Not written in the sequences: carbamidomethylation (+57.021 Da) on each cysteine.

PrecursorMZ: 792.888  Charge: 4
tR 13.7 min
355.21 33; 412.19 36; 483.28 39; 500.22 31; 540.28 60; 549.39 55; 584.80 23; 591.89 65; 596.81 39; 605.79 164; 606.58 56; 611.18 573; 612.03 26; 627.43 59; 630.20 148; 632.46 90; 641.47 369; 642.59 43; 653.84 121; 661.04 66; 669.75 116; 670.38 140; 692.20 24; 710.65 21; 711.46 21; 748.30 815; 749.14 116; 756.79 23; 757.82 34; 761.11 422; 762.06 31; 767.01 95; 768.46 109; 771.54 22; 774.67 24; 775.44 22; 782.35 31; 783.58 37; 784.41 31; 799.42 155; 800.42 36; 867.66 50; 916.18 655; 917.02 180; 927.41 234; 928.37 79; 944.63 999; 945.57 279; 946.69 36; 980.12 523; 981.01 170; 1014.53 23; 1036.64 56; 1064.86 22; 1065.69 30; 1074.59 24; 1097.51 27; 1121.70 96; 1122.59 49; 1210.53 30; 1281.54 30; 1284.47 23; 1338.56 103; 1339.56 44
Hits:
  GAP[+15.9949]GEKGEGGAP[+15.9949]GIAGPP[+15.9949]GGSGPAGPP[+15.9949]GPQGVKGER	0.25
  GAP[+15.9949]GEKGEGGAP[+15.9949]GIAGPP[+15.9949]GGSGPAGPPGP[+15.9949]QGVKGER	0.10
Neutral mass: 3167.523 Da
Fragment annotation for the leading candidate: 549.39 b13++, 605.79 b14++, 611.18 y20+++, 630.20 y21+++, 632.46 b15-H2O++, 641.47 b15++, 653.84 y22+++, 669.75 b16++, 748.30 y25+++, 799.42 b9, 800.42 b9 iso1, 867.66 y19++, 916.18 y20++, 927.41 y9 or b11, 944.63 y21++, 980.12 y22++, 1036.64 y23++, 1097.51 b13, 1121.70 y25++ or b27++, 1210.53 b14, 1281.54 b15, 1338.56 b16, 1339.56 b16 iso1

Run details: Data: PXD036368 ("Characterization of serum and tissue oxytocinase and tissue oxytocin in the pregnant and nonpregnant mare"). Source organism: Equus caballus. Proteins were cut into peptides with trypsin. The instrument in this experiment was Orbitrap Fusion. The fragment scans are low resolution (about ±0.5 m/z).